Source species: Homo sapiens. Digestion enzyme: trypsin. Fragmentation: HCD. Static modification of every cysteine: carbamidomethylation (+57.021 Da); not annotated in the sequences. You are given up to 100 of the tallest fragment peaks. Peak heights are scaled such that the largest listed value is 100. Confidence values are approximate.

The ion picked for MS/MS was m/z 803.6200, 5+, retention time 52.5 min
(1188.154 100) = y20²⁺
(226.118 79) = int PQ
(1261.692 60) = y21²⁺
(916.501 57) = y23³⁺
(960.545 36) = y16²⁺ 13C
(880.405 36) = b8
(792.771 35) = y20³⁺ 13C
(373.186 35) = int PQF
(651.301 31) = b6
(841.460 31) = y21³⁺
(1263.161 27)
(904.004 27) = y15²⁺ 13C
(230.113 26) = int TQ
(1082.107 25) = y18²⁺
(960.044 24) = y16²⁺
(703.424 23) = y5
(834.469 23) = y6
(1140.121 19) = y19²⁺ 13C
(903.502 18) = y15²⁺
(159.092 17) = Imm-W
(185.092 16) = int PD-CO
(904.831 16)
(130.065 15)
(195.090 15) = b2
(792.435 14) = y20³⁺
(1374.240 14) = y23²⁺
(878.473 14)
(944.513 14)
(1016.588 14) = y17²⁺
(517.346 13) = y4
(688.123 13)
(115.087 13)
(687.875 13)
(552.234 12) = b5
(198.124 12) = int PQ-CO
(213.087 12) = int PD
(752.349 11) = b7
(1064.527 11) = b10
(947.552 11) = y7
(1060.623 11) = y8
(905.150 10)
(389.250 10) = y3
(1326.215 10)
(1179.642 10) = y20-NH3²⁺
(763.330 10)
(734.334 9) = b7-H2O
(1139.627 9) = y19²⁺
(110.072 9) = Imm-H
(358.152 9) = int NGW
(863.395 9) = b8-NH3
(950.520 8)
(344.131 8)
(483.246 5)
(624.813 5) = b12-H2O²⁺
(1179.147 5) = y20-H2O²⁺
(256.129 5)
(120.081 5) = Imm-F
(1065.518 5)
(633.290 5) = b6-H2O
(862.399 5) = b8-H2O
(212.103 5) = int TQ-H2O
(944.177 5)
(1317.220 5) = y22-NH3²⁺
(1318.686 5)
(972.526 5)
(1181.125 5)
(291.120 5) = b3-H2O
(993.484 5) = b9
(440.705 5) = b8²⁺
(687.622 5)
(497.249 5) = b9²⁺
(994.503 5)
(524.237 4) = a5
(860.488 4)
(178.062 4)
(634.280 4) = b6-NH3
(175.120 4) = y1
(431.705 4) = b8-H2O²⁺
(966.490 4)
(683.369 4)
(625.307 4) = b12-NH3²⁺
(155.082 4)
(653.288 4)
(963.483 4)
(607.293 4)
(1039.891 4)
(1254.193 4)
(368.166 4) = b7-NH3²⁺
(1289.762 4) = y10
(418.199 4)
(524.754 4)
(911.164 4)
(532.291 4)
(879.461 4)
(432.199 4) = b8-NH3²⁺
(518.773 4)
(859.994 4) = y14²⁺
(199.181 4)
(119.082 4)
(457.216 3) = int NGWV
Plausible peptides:
#1 GHNGWVTQIATTPQFPDMILSASRDKTIIMWKLTR as its M+1 isotope | 0.45
#2 GHNGWVTQIATTPQ[+0.9840]FPDMILSASRDKTIIMWKLTR | 0.45
Protein: Small ribosomal subunit protein RACK1 (RACK1, P63244) | Residues: 13-47 | Taxon: Homo sapiens | Observed mass: 4013.064 Da (M+1 peak)